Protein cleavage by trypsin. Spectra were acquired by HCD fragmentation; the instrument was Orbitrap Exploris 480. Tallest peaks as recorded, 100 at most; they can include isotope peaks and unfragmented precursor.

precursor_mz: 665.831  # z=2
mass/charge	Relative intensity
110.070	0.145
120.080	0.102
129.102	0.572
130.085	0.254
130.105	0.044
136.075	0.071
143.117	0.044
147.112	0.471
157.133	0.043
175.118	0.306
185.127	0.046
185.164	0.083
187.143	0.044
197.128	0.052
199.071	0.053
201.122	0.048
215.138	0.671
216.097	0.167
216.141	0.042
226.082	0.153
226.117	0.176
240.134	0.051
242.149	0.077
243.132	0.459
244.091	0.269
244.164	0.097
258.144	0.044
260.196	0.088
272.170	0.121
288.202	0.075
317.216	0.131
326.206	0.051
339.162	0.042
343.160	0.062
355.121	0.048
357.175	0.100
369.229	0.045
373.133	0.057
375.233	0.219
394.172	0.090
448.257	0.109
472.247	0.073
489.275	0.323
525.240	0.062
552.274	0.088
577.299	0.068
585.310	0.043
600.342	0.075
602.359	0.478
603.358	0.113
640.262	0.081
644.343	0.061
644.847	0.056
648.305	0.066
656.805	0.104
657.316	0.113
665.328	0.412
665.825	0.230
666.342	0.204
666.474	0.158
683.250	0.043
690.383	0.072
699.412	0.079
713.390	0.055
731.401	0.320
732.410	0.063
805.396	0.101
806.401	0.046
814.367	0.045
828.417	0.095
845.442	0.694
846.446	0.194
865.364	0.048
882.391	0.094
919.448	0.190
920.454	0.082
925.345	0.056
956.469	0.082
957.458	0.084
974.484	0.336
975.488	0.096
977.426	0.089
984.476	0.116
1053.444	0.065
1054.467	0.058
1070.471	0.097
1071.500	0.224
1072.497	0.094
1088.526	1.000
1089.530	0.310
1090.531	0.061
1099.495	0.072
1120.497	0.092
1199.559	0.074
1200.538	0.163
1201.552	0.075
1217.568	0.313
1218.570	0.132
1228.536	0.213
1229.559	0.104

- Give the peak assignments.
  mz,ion
175.12,y1 +R
288.20,y2 +L
375.23,y3 +S
489.28,y4 +N
602.36,y5 +L
731.40,y6 +E
845.44,y7 +N
974.48,y8 +E
1088.53,y9 +N
1217.57,y10 +E
243.13,b2 +IE
357.18,b3 +N
472.25,y4-NH3
713.39,y6-H2O
828.42,y7-NH3
956.47,y8-H2O
957.46,y8-NH3
1071.50,y9-NH3
1199.56,y10-H2O
1200.54,y10-NH3
339.16,b3-H2O
215.14,a2
657.32,precursor-NH3^2+
665.83,precursor^2+
201.12,internal SL
216.10,internal EN-CO
226.08,internal EN-H2O
244.09,internal EN
355.12,internal ENE-H2O
373.13,internal ENE
216.14,a2 M+1
603.36,y5 M+1
732.41,y6 M+1
846.45,y7 M+1
975.49,y8 M+1
1072.50,y9-NH3 M+1
1089.53,y9 M+1
1090.53,y9 M+2
1218.57,y10 M+1

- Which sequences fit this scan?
  IENENELNSLR
Confidence: confident, 99%

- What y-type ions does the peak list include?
  y1, y2, y3, y4, y5, y6, y7, y8, y9 and y10.

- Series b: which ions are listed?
  b2 and b3.